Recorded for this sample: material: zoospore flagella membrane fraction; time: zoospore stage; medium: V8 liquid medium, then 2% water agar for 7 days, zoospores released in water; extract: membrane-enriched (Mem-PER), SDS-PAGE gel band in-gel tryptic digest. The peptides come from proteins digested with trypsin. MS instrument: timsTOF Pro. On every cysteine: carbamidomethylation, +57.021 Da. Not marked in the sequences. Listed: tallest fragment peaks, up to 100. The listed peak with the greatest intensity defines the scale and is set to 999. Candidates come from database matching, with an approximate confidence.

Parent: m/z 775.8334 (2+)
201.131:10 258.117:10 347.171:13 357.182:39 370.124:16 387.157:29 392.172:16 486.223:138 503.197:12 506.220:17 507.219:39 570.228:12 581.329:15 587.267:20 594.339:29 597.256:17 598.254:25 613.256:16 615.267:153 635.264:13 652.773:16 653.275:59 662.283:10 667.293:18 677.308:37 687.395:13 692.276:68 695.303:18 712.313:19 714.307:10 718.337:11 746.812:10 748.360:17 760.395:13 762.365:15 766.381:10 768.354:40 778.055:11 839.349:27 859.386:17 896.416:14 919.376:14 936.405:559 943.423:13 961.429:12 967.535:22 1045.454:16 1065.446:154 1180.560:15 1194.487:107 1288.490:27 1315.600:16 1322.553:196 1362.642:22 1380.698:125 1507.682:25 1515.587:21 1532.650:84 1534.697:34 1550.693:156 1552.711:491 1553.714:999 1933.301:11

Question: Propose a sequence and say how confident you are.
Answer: DIQEEPFGENGCR 99%

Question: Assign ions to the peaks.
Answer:
mz,ion
392.172,y3 +GCR
506.220,y4 +N
635.264,y5 +E
692.276,y6 +G
839.349,y7 +F
936.405,y8 +P
1065.446,y9 +E
1194.487,y10 +E
1322.553,y11 +Q
357.182,b3 +DIQ
486.223,b4 +E
615.267,b5 +E
712.313,b6 +P
859.386,b7 +F
1045.454,b9 +GE
919.376,y8-NH3
652.773,y11-H2O++
653.275,y11-NH3++
597.256,b5-H2O
695.303,b6-NH3
587.267,a5

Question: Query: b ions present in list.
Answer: b3, b4, b5, b6, b7 and b9.